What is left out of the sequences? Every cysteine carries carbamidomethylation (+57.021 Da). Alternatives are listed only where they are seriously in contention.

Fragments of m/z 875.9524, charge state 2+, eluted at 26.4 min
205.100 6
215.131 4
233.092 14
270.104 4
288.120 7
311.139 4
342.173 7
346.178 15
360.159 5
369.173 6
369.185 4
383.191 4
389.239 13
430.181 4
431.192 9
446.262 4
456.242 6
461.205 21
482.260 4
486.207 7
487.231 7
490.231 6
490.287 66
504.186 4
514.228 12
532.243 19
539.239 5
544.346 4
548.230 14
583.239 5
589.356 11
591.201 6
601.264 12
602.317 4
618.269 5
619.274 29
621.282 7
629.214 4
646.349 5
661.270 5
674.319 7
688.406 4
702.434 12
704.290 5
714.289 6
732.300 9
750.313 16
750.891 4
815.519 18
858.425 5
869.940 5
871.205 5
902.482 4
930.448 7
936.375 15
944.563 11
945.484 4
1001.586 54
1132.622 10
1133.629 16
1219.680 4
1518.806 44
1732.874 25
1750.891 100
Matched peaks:
mz,ion
205.100,a2
233.092,b2
346.178,b3
360.159,internal MLD
389.239,y3
431.192,internal MLDA
461.205,b4
490.287,y4
514.228,b5-H2O
532.243,b5
589.356,y5
601.264,b6-H2O
619.274,b6
702.434,y6
732.300,b7-H2O
750.313,b7
750.891,y14-H2O²⁺
815.519,y7
936.375,b9
944.563,y8
1001.586,y9
1132.622,y10
1518.806,y14
1750.891,precursor
Best candidate: TMLDASMGEILVTLEK
Reliability: 99%
Mods: none | Molecular formula: C75H131N17O26S2 | Theoretical neutral mass: 1749.8893 Da | Precursor mass error: +0.6 ppm | Protein: Putative aldehyde dehydrogenase-like protein YHR039C (MSC7, P38694) | Position in protein: 185-200 | Organism: Saccharomyces cerevisiae | Precursor neutral mass: 1749.890 Da

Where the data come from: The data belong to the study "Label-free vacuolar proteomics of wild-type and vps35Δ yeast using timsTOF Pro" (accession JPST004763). The sample was sourced from Saccharomyces cerevisiae. Recorded for this sample: strain: BY4741; material: isolated vacuoles; genotype: vps35 deletion; time: stationary phase. Peptides were generated by digestion with trypsin. Instrument used: timsTOF Pro.